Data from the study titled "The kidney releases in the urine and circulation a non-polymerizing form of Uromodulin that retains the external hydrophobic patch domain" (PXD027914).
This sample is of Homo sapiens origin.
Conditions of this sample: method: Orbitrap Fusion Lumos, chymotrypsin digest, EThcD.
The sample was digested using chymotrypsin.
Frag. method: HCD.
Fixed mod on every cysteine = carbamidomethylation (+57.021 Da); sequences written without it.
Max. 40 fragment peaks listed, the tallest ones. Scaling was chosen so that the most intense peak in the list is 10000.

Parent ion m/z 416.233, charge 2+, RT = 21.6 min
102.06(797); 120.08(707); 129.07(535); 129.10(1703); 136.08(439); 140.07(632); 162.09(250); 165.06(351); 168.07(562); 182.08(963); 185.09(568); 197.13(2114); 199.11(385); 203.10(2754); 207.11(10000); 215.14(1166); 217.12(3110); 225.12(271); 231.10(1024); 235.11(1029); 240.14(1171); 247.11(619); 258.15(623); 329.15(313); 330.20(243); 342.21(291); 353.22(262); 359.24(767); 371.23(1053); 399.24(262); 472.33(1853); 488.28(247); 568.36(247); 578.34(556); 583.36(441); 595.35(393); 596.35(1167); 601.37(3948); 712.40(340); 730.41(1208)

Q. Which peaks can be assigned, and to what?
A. [(359.24, "y3"), (472.33, "y4"), (601.37, "y5"), (730.41, "y6"), (231.10, "b2"), (342.21, "y3-NH3"), (583.36, "y5-H2O"), (712.40, "y6-H2O"), (203.10, "a2"), (399.24, "EIR internal"), (102.06, "E immonium")]

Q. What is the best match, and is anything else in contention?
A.
* TEEIRAL (confidence 0.98)

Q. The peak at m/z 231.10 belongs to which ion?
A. m/z 231.10: b2, the first 2 residues (TE), charge 1+.

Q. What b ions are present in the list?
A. b2.